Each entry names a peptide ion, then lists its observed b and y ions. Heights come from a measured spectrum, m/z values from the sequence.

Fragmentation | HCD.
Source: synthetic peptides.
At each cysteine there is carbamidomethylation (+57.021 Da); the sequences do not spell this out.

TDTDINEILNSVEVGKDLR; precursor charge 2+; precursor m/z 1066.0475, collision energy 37
175.12[230] y1
217.08[410] b2
288.20[1000] y2
318.13[90] b3
403.23[70] y3
433.16[350] b4
546.24[110] b5
588.35[140] y5
687.41[160] y6
789.33[100] b7
816.46[150] y7
915.53[80] y8
1002.56[190] y9
1116.60[350] y10
1229.68[390] y11
1342.77[100] y12
1585.85[130] y14

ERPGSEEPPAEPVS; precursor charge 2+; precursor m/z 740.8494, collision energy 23
286.15[120] b2
302.17[1000] y3
431.21[70] y4
525.75[40] b10^2
590.27[230] b11^2
638.79[190] b12^2
656.30[50] b6
688.33[370] b13^2
696.36[350] y7
785.34[340] b7
882.40[70] b8
1050.49[160] b10
1179.53[990] b11
1195.55[70] y12

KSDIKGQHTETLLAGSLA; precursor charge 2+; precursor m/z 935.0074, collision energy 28
203.14[177] y2
331.16[177] b3
418.23[118] y5
444.25[118] b4
531.31[118] y6
572.34[235] b5
613.31[235] b11^2
669.85[529] b12^2
726.40[765] b13^2
757.42[118] b7
761.91[1000] b14^2
790.43[412] b15^2
833.94[882] b16^2
890.48[706] b17^2
894.48[177] b8
1124.57[118] b10
1338.70[118] b12
1451.79[59] b13

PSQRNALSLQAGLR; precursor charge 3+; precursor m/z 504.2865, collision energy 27
175.12[109] y1
185.09[62] b2
272.66[62] y5^2
288.20[16] y2
292.15[47] b5^2
327.67[625] b6^2
329.21[78] y6^2
345.22[312] y3
372.72[31] y7^2
384.21[328] b7^2
416.26[797] y4
427.73[469] b8^2
429.26[188] y8^2
464.78[31] y9^2
469.25[31] b4
484.27[94] b9^2
544.32[1000] y5
548.30[203] b10^2
583.29[47] b5
583.82[47] b11^2
599.85[31] y11^2
654.33[297] b6
657.40[344] y6
663.88[266] y12^2
707.40[781] y13^2
744.44[828] y7
767.42[219] b7
854.45[219] b8
857.52[62] y8
967.53[125] b9

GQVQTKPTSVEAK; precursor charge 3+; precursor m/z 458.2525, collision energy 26
147.11[30] y1
186.09[440] b2
218.15[120] y2
285.16[70] b3
347.19[20] y3
366.20[80] y7^2
430.25[40] y8^2
446.26[10] y4
480.77[100] y9^2
514.26[30] b5
533.29[40] y5
544.80[250] y10^2
594.34[1000] y11^2
634.34[30] y6
731.39[300] y7
859.49[30] y8
960.54[70] y9

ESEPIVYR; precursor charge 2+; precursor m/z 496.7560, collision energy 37
175.12[500] y1
217.08[70] b2
324.20[160] y5^2
338.18[310] y2
437.25[590] y3
550.33[360] y4
647.39[1000] y5
776.43[80] y6
863.46[40] y7

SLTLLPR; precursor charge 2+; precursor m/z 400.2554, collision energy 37
175.12[310] y1
201.12[250] b2
272.17[510] y2
302.17[50] b3
385.26[490] y3
498.34[470] y4
599.39[1000] y5